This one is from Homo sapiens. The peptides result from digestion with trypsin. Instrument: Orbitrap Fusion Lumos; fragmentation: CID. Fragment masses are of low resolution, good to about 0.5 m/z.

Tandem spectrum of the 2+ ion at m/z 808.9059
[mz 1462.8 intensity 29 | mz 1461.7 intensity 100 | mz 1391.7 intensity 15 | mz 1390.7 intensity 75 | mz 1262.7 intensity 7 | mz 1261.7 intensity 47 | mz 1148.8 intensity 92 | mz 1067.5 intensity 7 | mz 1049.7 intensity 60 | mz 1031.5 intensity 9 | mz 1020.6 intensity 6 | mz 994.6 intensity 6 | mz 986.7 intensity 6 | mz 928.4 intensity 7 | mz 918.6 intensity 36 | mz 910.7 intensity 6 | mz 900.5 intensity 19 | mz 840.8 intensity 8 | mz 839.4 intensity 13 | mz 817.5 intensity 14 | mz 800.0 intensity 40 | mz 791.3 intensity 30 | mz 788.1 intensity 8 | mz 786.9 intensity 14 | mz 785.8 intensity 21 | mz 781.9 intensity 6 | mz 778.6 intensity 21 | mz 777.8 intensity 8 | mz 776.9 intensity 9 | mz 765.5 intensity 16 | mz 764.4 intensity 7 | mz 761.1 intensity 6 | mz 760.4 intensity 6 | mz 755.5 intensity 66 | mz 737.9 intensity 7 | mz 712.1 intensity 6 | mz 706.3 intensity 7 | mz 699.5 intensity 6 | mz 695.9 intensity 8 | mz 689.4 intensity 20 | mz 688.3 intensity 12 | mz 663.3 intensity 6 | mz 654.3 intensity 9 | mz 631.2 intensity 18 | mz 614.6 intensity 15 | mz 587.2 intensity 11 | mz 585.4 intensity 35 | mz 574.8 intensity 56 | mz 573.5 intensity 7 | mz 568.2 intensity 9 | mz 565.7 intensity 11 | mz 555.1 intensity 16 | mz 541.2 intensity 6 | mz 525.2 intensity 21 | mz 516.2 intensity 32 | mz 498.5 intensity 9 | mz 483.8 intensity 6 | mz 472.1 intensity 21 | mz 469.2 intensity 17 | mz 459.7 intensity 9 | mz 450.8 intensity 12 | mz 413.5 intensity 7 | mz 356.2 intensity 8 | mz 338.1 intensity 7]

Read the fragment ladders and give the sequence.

The neutral mass calculated from the precursor m/z 808.9059 and charge 2+ is 1615.797 Da.

With water plus a proton (19.018) as the starting point, the y ladder from the C-terminus reads:
y ion 356.2: +337.2 = a gap, not read here
y ion 469.2: +113.0 = L/I
y ion 568.2: +99.0 = V
y ion 699.5: +131.3 = M
Remaining mass between the last y ion and MH+: 917.3 = a gap, not read here

Reading from the N-terminal end, the b series starts at a proton (1.007):
b2 472.1: +471.1 = perhaps E + L/I, or N + Q, after taking off the terminal +229.16 (order unknown)
b4 688.3: +216.2 = perhaps D + T, or E + S (order unknown)
b5 817.5: +129.2 = E
b6 918.6: +101.1 = T
b7 1049.7: +131.1 = M
b8 1148.8: +99.1 = V
b9 1261.7: +112.9 = L/I
b10 1390.7: +129.0 = E
b11 1461.7: +71.0 = A
How far from the last b ion to MH+ minus water? 137.1 = H

Putting the steps together: {471.1}{216.2}ETMVLEAH. This is not a full sequence. Mass does not tell L from I, so L stands for either.

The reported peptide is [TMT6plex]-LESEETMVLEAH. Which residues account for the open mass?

[TMT6plex]-LE weighs 471.290, for the gap of 471.1.
SE weighs 216.075, for the gap of 216.2.
Calculated mass 1615.797 Da; observed 1615.797 Da.

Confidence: 99%
Identified fragments: 338.1 -> y3-H2O, 356.2 -> y3, 469.2 -> y4, 472.1 -> b2, 541.2 -> b3-H2O, 568.2 -> y5, 573.5 -> y10 2+, 688.3 -> b4, 699.5 -> y6, 800.0 -> p-H2O 2+, 817.5 -> b5, 900.5 -> b6-H2O, 918.6 -> b6, 1031.5 -> b7-H2O, 1049.7 -> b7, 1148.8 -> b8, 1261.7 -> b9, 1262.7 -> b9 isotope, 1390.7 -> b10, 1391.7 -> b10 isotope, 1461.7 -> b11, 1462.8 -> b11 isotope